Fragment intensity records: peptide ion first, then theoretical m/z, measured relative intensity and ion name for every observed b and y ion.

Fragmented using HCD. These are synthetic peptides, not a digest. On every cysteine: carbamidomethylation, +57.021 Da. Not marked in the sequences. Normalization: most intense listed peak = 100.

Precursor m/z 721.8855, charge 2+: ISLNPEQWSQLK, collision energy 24
147.113 5 y1
201.123 13 b2
260.197 5 y2
314.207 4 b3
388.255 3 y3
428.250 37 b4
475.287 10 y4
508.264 24 y8^2
565.285 17 y9^2
621.828 17 y10^2
654.346 2 b6
661.367 10 y5
665.344 10 y11^2
782.404 2 b7
789.425 6 y6
918.468 4 y7
968.484 3 b8
1015.521 100 y8
1129.564 24 y9
1183.574 2 b10
1242.648 6 y10
1296.658 2 b11
1329.680 4 y11

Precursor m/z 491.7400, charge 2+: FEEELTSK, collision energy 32
147.113 8 y1
234.145 24 y2
277.118 37 b2
335.193 39 y3
406.161 4 b3
448.277 20 y4
535.203 2 b4
577.319 20 y5
706.362 100 y6
835.404 54 y7

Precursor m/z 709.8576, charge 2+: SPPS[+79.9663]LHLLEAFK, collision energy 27
147.113 30 y1
185.092 67 b2
282.145 8 b3
294.181 17 y2
365.218 23 y3
429.248 4 y7^2
494.261 14 y4
563.271 8 b10^2
607.345 21 y5
617.815 59 y10^2
666.342 100 y11^2
720.429 26 y6
857.488 32 y7
970.572 7 y8
1125.534 9 b10
1234.623 60 y10
1272.602 10 b11

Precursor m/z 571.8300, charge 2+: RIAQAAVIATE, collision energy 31
148.060 27 y1
249.108 61 y2
270.666 2 b5^2
306.185 15 b6^2
320.145 10 y3
355.719 32 b7^2
412.261 24 b8^2
433.229 4 y4
447.780 6 b9^2
469.288 2 b4
498.303 5 b10^2
540.325 6 b5
611.362 28 b6
710.431 100 b7
823.515 62 b8
894.552 55 b9
995.600 7 b10

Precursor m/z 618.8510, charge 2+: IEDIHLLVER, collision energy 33
175.119 35 y1
243.134 33 b2
304.162 11 y2
358.161 74 b3
383.732 74 y6^2
403.230 22 y3
440.274 28 y7^2
471.245 5 b4
497.788 33 y8^2
516.314 57 y4
562.309 37 y9^2
608.304 21 b5
629.398 84 y5
721.388 16 b6
766.457 100 y6
834.472 4 b7
879.541 17 y7
994.568 48 y8
1123.611 17 y9

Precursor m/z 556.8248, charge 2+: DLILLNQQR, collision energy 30
175.119 5 y1
229.118 57 b2
303.178 4 y2
329.685 2 y5^2
342.202 41 b3
386.227 3 y6^2
431.236 7 y3
442.769 4 y7^2
455.286 13 b4
545.279 52 y4
658.363 77 y5
771.447 100 y6
884.531 24 y7

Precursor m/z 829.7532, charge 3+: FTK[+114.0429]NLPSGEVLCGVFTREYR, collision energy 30
175.119 2 y1
249.123 1 b2
338.182 5 y2
491.261 4 b3
605.304 2 b4
700.361 4 y11^2
718.388 7 b5
793.393 3 y13^2
836.909 4 y14^2
885.436 100 y15^2
941.978 20 y16^2
998.999 30 y17^2
1120.068 6 y18^2

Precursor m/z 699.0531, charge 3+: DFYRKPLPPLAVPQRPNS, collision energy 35
106.050 2 y1
263.103 7 b2
317.146 4 y3
349.683 25 y6^2
399.217 2 y7^2
404.211 11 b6^2
460.753 2 b7^2
473.247 4 y4
509.279 16 b8^2
539.804 4 y10^2
557.806 5 b9^2
582.267 7 b4
588.330 48 y11^2
614.348 11 b10^2
649.866 22 b11^2
698.358 100 y6
710.362 7 b5
797.426 15 y7
807.415 4 b6
868.464 24 y8
917.028 1 y16^2
920.499 25 b7
981.548 9 y9
1017.552 2 b8
1078.600 25 y10
1175.653 5 y11
1298.726 1 b11

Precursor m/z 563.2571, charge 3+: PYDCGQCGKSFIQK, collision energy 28
147.113 19 y1
261.123 17 b2
275.171 10 y2
376.150 11 b3
388.255 3 y3
484.255 5 y8^2
535.324 3 y4
536.181 4 b4
576.795 8 y10^2
577.224 3 b10^2
593.202 5 b5
622.356 12 y5
650.758 10 b11^2
656.810 33 y11^2
707.300 5 b12^2
714.324 100 y12^2
721.261 8 b6
750.451 1 y6
771.329 5 b13^2
795.856 76 y13^2
807.472 8 y7
881.292 2 b7
938.313 2 b8
967.503 6 y8
1066.408 1 b9
1152.583 2 y10
1300.509 1 b11